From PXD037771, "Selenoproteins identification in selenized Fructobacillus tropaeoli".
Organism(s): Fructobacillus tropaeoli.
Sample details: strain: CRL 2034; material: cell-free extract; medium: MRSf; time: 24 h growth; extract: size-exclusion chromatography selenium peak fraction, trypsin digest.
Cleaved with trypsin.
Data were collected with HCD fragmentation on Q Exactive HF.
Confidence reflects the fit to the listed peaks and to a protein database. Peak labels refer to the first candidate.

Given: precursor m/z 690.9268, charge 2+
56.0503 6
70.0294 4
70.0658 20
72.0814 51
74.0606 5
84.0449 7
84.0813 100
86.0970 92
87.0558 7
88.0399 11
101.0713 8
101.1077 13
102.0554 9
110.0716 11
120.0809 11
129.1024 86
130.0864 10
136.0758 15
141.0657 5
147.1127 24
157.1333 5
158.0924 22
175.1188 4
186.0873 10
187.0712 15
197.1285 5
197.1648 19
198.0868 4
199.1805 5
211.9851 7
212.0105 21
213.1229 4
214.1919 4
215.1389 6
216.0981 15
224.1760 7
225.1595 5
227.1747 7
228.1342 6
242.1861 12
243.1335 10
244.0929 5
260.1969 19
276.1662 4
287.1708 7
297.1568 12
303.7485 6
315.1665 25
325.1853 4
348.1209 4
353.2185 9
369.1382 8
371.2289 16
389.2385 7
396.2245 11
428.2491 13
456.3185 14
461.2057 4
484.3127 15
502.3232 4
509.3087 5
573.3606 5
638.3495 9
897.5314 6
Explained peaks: 70.0658 [immonium P] | 72.0814 [immonium V] | 84.0449 [immonium E-H2O] | 84.0813 [immonium K-NH3] | 86.0970 [immonium L/I] | 101.1077 [a1] | 102.0554 [immonium E] | 129.1024 [y1-H2O] | 130.0864 [y1-NH3] | 147.1127 [y1] | 214.1919 [a2] | 224.1760 [b2-H2O] | 225.1595 [b2-NH3] | 228.1342 [AGV internal] | 242.1861 [b2] | 260.1969 [y2] | 325.1853 [PAGV internal] | 353.2185 [b3-H2O] | 371.2289 [b3] | 389.2385 [y3] | 396.2245 [PAGVA internal] | 456.3185 [a4] | 484.3127 [b4] | 502.3232 [y4] | 509.3087 [PAGVAI internal] | 573.3606 [y5] | 897.5314 [y9]
Putative peptide: KLELPAGVAIEIK (prob. 0.99)
Modifications: none; Chemical formula: C64H113N15O18; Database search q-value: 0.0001; Protein match: Small ribosomal subunit protein uS10 (rpsJ, A0A3F3HGQ8); Organism: Fructobacillus tropaeoli; Precursor neutral mass: 1379.839 Da; Order not fixed by the main ion series: K1-L2, P5-V8